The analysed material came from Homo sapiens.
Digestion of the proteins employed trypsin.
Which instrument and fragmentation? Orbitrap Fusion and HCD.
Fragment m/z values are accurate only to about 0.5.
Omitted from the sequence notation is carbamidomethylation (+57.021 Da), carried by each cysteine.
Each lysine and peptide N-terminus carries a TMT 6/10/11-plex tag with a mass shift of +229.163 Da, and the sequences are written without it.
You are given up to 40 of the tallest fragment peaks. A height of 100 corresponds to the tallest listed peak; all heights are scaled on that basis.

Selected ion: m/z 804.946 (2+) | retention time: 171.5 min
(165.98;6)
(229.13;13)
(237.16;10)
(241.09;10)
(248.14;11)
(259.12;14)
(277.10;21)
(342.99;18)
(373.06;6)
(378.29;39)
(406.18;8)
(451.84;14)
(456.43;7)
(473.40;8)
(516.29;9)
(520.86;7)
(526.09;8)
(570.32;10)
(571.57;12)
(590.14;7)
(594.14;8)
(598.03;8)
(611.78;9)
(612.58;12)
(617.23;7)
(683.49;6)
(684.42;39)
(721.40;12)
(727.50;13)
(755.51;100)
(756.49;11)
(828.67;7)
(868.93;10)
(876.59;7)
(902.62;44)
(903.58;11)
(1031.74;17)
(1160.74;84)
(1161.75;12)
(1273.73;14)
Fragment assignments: 165.98 = y1 +F, 237.16 = y2 +A, 456.43 = b2 +LL, 570.32 = b3 +N, 684.42 = b4 +N, 755.51 = b5 +A, 902.62 = b6 +F, 1031.74 = b7 +E, 1160.74 = b8 +E, 1273.73 = b9 +L, 727.50 = a5, 756.49 = b5 isotope, 903.58 = b6 isotope, 1161.75 = b8 isotope
Proposed sequence: LLNNAFEELVAF
P(correct): 99%
Modifications: only the fixed ones; Elemental formula: C73[13C]4H118N15[15N]O21; Monoisotopic mass: 1607.8762 Da; Intensity explained: 57%; Backbone bonds with an ion: 10 of 11; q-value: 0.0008; Protein match: DNA replication licensing factor MCM3 (MCM3, P25205); Taxon: Homo sapiens; Cleavage: one end was not made by the enzyme